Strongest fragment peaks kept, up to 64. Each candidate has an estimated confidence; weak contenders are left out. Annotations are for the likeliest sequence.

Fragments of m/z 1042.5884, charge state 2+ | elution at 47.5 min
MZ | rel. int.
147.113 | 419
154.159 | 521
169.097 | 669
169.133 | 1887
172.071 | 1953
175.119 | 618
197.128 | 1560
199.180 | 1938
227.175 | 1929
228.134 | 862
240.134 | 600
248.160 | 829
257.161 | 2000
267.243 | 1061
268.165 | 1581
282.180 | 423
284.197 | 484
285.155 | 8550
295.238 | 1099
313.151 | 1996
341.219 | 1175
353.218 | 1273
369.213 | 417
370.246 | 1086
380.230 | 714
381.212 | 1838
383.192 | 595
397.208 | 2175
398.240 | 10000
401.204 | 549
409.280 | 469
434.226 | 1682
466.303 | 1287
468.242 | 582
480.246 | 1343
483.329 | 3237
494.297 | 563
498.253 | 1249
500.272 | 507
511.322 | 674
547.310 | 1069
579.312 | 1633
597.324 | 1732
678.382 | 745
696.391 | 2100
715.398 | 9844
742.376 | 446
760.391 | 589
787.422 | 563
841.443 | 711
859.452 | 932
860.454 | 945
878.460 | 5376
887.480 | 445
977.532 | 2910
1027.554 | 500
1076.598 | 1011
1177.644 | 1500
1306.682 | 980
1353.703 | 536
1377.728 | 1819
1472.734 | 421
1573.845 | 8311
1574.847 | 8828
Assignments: 147.113: y1, 248.160: y2, 434.226: y4, 547.310: y5, 715.398: y7, 878.460: y8, 977.532: y9, 1076.598: y10, 1177.644: y11, 1306.682: y12, 1377.728: y13, 1573.845: y15, 787.422: y15(2+), 227.175: b2, 341.219: b3, 398.240: b4, 511.322: b5, 860.454: y8-18, 380.230: b4-18, 381.212: b4-17, 494.297: b5-17, 199.180: a2, 370.246: a4, 483.329: a5, 169.097: int. PA, 169.133: int. PV-28, 172.071: int. NG, 197.128: int. PV, 228.134: int. IN, 268.165: int. GIP, 282.180: int. PAI, 285.155: int. ING, 397.208: int. PVAE, 401.204: int. VAET, 468.242: int. PAIGE, 498.253: int. PVAET, 597.324: int. PVAETV, 1574.847: y15 isotope
Candidate peptides:
#1 LINGIPVAETVVYPAIGETK - very high
Formula: C96H158N22O29 | Intensity explained: 80% | Bond coverage: 15 of 19 | Neutral mass: 2083.162 Da

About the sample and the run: Cleaved with trypsin. Acquisition was done on Q Exactive.